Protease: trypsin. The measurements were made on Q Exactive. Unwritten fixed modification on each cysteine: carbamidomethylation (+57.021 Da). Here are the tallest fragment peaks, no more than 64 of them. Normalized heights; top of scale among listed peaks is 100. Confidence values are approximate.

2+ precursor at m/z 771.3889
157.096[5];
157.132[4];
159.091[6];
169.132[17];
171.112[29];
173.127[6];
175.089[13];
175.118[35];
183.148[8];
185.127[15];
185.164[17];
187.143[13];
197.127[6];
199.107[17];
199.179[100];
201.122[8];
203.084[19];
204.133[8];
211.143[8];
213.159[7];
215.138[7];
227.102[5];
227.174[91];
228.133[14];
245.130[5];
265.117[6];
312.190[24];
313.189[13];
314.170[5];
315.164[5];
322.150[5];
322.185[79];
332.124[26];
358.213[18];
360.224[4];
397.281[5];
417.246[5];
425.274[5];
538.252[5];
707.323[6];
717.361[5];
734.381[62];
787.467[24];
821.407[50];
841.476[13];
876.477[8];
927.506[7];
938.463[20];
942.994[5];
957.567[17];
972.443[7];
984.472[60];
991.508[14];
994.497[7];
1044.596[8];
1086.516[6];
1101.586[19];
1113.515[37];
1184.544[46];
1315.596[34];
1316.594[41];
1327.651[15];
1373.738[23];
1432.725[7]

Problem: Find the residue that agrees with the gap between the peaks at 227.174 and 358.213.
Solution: The peaks are 131.039 apart, matching methionine (M) with residue mass 131.040.

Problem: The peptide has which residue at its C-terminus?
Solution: Arginine, written R.

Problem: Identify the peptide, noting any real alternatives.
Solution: LIMAEYSPVTDFR - 99%

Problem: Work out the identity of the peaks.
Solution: 169.132: int(PV-CO), 173.127: int(VT-CO), 175.089: int(MA-CO), 175.118: y1, 197.127: int(PV), 199.179: a2, 201.122: int(VT), 203.084: int(MA), 227.174: b2, 245.130: int(IM), 322.185: y2, 332.124: int(MAE), 358.213: b3, 734.381: y6, 821.407: y7, 984.472: y8, 1113.515: y9, 1184.544: y10, 1315.596: y11, 1316.594: y11 isotope